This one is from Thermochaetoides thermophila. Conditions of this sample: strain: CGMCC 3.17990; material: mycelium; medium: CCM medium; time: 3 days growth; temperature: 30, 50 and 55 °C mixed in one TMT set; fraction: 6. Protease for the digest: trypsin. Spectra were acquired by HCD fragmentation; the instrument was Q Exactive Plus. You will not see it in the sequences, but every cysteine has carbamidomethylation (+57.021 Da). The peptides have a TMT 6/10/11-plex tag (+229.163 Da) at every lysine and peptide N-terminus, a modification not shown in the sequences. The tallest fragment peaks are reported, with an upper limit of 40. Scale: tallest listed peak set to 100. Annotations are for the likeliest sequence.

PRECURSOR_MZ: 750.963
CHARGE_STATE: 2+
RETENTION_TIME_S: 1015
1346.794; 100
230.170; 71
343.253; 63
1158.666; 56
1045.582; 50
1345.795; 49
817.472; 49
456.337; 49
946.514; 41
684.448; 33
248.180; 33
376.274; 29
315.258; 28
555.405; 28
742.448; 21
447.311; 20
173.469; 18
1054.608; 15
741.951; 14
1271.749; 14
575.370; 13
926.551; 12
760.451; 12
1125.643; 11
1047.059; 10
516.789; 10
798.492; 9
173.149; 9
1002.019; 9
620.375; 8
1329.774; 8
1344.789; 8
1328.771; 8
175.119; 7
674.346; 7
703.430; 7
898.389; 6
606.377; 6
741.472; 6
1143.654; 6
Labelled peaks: 376.274 [y1 +K], 447.311 [y2 +A], 575.370 [y3 +Q], 703.430 [y4 +Q], 760.451 [y5 +G], 817.472 [y6 +G], 946.514 [y7 +E], 1045.582 [y8 +V], 1158.666 [y9 +I], 343.253 [b1 +I], 456.337 [b2 +I], 555.405 [b3 +V], 684.448 [b4 +E], 741.472 [b5 +G], 798.492 [b6 +G], 926.551 [b7 +Q], 1054.608 [b8 +Q], 1125.643 [b9 +A], 315.258 [a1], 741.951 [precursor-H2O++], 742.448 [precursor-NH3++], 230.170 [whole tag]
ID: IIVEGGQQAK
Confidence: 99%
Modified residues: only the fixed ones
Explained intensity: 67%
Cleavages seen: 9 of 9
Order not shown by the fragments: none